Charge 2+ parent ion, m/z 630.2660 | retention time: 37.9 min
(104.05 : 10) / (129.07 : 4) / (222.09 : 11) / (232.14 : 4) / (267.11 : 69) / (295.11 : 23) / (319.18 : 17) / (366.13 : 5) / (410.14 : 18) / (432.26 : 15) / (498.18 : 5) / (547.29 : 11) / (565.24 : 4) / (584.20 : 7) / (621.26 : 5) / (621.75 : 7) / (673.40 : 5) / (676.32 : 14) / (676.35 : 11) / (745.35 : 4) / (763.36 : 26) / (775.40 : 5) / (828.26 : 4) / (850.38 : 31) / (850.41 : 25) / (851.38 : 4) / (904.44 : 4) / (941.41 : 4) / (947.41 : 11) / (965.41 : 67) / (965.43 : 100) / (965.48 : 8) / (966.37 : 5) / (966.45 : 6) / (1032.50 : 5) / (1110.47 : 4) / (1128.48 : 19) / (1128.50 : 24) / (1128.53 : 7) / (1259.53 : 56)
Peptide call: MYDSSEDLSGR 99%
PTMs: none | Formula: C50H78N14O22S | Theoretical neutral mass: 1258.5136 Da | Error: +3.1 ppm | Intensity explained: 52% | Cleavages seen: 8 of 10 | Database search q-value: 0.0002 | Protein: Phospholipid-transporting ATPase (D915_003015, A0A4E0S190) | Organism: Fasciola hepatica | Precursor neutral mass: 1258.517 Da | Order not fixed by the main ion series: L8-S9, G10-R11
Annotation:
ion	m/z
y2 +GR	232.14
y4 +LS	432.26
y5 +D	547.29
y6 +E	676.32
y7 +S	763.36
y8 +S	850.38
y9 +D	965.41
y10 +Y	1128.48
b2 +MY	295.11
b3 +D	410.14
b5 +SS	584.20
b7 +ED	828.26
y7-H2O	745.35
y9-H2O	947.41
y10-H2O	1110.47
a2	267.11
precursor-H2O 2+	621.26
precursor-NH3 2+	621.75
M immonium	104.05

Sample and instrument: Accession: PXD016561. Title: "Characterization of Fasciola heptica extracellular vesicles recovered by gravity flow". Derived from Fasciola hepatica. Conditions of this sample: material: extracellular vesicles from excretory-secretory products; time: adult stage, 5 h culture; extract: gravity flow dialysis isolation. For digestion, trypsin was used.